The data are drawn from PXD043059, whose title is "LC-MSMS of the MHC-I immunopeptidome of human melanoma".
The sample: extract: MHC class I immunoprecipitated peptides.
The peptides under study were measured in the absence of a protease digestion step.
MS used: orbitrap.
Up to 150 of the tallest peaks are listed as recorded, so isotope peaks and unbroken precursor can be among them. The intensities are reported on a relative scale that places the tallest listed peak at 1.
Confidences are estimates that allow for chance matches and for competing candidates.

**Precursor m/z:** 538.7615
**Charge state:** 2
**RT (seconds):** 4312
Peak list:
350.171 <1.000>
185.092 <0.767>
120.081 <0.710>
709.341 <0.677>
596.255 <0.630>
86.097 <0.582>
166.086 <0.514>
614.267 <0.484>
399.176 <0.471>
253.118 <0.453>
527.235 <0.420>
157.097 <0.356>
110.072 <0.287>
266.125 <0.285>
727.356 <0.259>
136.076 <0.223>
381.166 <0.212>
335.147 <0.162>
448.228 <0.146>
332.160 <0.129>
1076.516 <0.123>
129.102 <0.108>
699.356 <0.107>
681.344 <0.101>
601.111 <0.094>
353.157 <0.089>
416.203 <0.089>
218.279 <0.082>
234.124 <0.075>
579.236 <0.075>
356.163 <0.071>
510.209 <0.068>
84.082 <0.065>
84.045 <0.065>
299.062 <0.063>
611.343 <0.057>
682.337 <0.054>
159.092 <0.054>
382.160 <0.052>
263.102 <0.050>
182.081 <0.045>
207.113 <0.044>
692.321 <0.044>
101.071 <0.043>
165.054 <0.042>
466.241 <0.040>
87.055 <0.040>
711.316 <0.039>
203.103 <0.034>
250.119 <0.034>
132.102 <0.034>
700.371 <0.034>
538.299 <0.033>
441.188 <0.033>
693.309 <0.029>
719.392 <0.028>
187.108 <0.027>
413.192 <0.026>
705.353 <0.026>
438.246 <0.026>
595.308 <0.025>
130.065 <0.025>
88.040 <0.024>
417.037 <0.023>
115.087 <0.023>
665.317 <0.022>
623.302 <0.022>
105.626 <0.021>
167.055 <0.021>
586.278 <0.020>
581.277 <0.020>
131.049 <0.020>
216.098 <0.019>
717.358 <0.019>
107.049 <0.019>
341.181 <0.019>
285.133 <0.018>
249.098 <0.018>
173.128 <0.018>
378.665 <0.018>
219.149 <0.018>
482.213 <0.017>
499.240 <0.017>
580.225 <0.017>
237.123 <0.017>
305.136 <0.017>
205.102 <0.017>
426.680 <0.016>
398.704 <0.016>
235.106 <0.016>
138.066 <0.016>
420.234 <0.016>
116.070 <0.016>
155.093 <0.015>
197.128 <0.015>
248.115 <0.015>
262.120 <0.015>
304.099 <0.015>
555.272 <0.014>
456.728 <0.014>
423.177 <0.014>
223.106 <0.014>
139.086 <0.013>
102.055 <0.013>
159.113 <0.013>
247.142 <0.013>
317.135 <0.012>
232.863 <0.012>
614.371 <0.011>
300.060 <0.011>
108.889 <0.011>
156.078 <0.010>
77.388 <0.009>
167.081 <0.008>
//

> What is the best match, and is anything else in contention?
NFHQSIPSF
P(correct): 99%

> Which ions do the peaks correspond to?
y1 at 166.09; y2 at 253.12; y3 at 350.17; b2 at 262.12; b3 at 399.18; b4 at 527.24; b5 at 614.27; b6 at 727.36; y2-H2O at 235.11; y3-H2O at 332.16; b3-H2O at 381.17; b4-NH3 at 510.21; b5-H2O at 596.26; b6-H2O at 709.34; a1 at 87.06; a2 at 234.12; a4 at 499.24; a6 at 699.36; parent at 1076.52; int. PS-CO at 157.10; int. PS-H2O at 167.08; int. PS at 185.09; int. QS at 216.10; int. HQ at 266.13; int. FH at 285.13; int. HQS-H2O at 335.15; int. HQS at 353.16; int. FHQ at 413.19; int. HQSI at 466.24; Imm-Q-NH3 at 84.05; Imm-L/I at 86.10; Imm-Q at 101.07; Imm-H at 110.07; Imm-F at 120.08

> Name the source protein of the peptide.
Fanconi anemia group D2 protein (FANCD2, Q9BXW9), residues 1120 to 1128.

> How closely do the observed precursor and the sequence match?
Calc. m/z 538.7616, error -0.2 ppm.